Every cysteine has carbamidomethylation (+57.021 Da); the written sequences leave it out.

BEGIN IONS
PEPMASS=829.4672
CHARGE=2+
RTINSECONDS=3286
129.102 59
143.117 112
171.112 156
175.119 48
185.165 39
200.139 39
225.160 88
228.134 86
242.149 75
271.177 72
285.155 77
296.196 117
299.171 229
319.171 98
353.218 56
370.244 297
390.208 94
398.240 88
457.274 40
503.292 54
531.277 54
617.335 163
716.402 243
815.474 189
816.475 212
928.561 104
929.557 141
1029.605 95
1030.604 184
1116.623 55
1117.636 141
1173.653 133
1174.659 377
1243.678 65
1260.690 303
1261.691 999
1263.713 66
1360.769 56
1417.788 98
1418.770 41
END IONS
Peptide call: GLAGVSGSTLVVNLAGSR (99%)
Modified residues: none
Chemical formula: C70H124N22O24
Precursor mass error: +2.4 ppm
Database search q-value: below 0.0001
Source protein: Molybdenum cofactor biosynthesis protein (RAM_42715, A0A9R0UDL9)
Protein positions: 122-139
Taxon: Amycolatopsis mediterranei
Measured neutral mass: 1656.920 Da
Residues whose order the peaks leave open: G1-L2, G16-S17
Fragment ions:
ion	m/z
a_2	143.117
b_2	171.112
y_1	175.119
int(NL-CO)	200.139
int(NL)	228.134
b_3	242.149
a_4	271.177
b_4	299.171
y_3	319.171
a_5	370.244
y_4	390.208
b_5	398.240
y_5	503.292
y_6	617.335
y_7	716.402
y_8	815.474
y_9	928.561
y_10	1029.605
y_11	1116.623
y_12	1173.653
y_13	1260.690

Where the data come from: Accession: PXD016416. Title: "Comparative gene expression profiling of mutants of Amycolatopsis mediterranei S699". The sample originates from Amycolatopsis mediterranei S699. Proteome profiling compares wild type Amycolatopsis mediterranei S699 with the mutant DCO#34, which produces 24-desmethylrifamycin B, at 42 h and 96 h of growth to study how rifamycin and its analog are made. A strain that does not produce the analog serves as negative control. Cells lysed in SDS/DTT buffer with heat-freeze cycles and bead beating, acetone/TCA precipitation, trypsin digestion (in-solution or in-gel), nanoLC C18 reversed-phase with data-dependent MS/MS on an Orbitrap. Experimental condition: material: cells. The protease used was trypsin. The instrument in this experiment was Q Exactive.